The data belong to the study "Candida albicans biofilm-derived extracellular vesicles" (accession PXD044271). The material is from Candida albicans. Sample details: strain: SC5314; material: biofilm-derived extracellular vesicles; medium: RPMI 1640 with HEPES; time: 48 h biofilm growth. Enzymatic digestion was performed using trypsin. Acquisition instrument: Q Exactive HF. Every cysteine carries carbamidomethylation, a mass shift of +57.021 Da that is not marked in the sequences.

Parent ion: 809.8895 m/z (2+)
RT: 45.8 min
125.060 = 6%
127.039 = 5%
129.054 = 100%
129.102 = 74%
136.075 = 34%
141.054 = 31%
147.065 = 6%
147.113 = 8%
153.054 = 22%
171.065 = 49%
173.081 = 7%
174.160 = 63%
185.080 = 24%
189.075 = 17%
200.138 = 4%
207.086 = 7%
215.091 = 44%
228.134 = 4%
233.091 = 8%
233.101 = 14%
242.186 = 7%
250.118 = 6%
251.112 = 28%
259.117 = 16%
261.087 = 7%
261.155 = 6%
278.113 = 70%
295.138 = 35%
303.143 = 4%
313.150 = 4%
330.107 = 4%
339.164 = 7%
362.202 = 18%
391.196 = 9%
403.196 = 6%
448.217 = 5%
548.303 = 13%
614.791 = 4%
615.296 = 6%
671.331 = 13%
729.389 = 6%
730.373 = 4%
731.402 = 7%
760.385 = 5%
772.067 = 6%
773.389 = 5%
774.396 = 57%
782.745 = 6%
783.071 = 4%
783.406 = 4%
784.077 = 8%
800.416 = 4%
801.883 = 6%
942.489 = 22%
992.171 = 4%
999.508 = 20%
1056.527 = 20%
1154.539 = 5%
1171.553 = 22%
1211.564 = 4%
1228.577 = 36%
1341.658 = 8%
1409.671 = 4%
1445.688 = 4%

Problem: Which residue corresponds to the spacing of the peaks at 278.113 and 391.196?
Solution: Peak-to-peak difference 113.083; matches leucine or isoleucine (L/I), residue mass 113.084.

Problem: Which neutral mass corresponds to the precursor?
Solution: 1617.764 Da. Working: subtract the proton mass 1.00728 from the m/z, then multiply by 2.

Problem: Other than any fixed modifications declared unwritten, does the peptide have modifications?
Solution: Yes, the following: deamidation on N5.

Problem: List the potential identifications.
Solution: YNLGN(deam)GGPAPESVTNK
ID confidence: 0.99

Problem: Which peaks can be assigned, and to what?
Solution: 129.102 y1-H2O; 136.075 Y immonium; 147.113 y1; 250.118 a2; 261.087 b2-NH3; 261.155 y2; 278.113 b2; 362.202 y3; 391.196 b3; 448.217 b4; 548.303 y5; 614.791 y13++; 671.331 y14++; 774.396 y7; 942.489 y9; 999.508 y10; 1056.527 y11; 1171.553 y12; 1228.577 y13; 1341.658 y14

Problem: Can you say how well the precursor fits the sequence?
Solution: Theory gives m/z 809.8890; the error is then +0.6 ppm.

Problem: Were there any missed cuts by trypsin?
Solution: No missed sites.

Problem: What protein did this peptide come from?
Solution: phosphoglucomutase (alpha-D-glucose-1,6-bisphosphate-dependent) (PGM2, A0A1D8PSA9), residues 131 to 146.